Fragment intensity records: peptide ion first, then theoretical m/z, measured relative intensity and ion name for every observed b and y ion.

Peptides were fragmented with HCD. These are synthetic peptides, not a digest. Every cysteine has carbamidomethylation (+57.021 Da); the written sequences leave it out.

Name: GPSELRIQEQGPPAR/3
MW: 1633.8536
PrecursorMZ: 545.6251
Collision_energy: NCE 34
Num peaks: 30
155.081 17 b2
175.119 9 y1
220.634 5 y4²⁺
242.114 5 b3
246.156 2 y2
249.145 1 y5²⁺
320.674 1 b6²⁺
343.209 9 y3
371.156 1 b4
440.262 14 y4
497.283 27 y5
505.767 1 b9²⁺
569.796 1 b10²⁺
576.318 11 y10²⁺
598.307 1 b11²⁺
625.342 13 y6
632.860 41 y11²⁺
640.341 5 b6
697.381 22 y12²⁺
730.878 1 b14²⁺
740.897 100 y13²⁺
753.425 2 b7
754.384 8 y7
789.423 1 y14²⁺
881.484 2 b8
882.443 4 y8
995.527 3 y9
1010.527 2 b9
1138.585 1 b10
1195.607 1 b11

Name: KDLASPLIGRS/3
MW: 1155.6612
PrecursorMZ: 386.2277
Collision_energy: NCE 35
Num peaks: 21
106.050 1 y1
214.629 1 b4²⁺
216.632 3 y4²⁺
244.129 7 b2
258.145 1 b5²⁺
262.151 1 y2
273.174 1 y5²⁺
306.671 1 b6²⁺
319.172 53 y3
321.700 8 y6²⁺
357.213 5 b3
365.216 1 y7²⁺
428.250 8 b4
432.257 100 y4
515.282 34 b5
545.341 20 y5
612.335 3 b6
642.393 5 y6
725.419 4 b7
729.425 1 y7
800.462 1 y8

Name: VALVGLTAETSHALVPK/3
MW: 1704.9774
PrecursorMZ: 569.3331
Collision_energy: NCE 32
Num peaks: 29
147.113 6 y1
171.113 59 b2
244.166 100 y2
284.197 45 b3
332.711 1 y6²⁺
343.234 12 y3
383.265 6 b4
426.751 2 y8²⁺
440.287 2 b5
456.318 2 y4
491.272 4 y9²⁺
526.790 11 y10²⁺
577.314 28 y11²⁺
633.856 10 y12²⁺
662.367 64 y13²⁺
664.414 5 y6
711.901 29 y14²⁺
751.446 7 y7
768.443 12 y15²⁺
803.962 6 y16²⁺
852.494 15 y8
981.536 25 y9
1052.573 18 y10
1153.621 16 y11
1179.637 14 b12
1266.705 1 y12
1323.727 6 y13
1363.758 4 b14
1422.795 1 y14

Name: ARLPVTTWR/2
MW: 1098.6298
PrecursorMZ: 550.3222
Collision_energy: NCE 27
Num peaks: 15
175.119 83 y1
228.146 48 b2
341.230 22 b3
380.211 16 y6²⁺
436.753 15 y7²⁺
462.246 6 y3
514.804 10 y8²⁺
537.351 19 b5
563.294 15 y4
638.398 18 b6
662.362 8 y5
739.446 44 b7
759.415 100 y6
872.499 92 y7
925.525 42 b8

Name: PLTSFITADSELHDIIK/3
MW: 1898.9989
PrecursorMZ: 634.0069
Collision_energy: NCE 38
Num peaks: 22
147.113 70 y1
187.144 18 y3²⁺
211.144 100 b2
260.197 27 y2
312.192 43 b3
313.187 15 y5²⁺
373.281 16 y3
399.224 21 b4
434.250 7 y7²⁺
488.308 29 y4
535.280 8 y9²⁺
546.292 30 b5
621.322 14 y11²⁺
625.367 52 y5
659.376 11 b6
738.451 26 y6
867.493 14 y7
954.525 21 y8
1069.552 36 y9
1140.589 30 y10
1241.637 53 y11
1354.721 11 y12

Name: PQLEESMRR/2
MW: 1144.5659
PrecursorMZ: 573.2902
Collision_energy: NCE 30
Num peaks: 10
175.119 97 y1
226.119 100 b2
339.203 24 b3
468.245 11 b4
524.764 35 y8²⁺
549.293 29 y4
678.335 14 y5
807.378 11 y6
920.462 54 y7
971.461 46 b8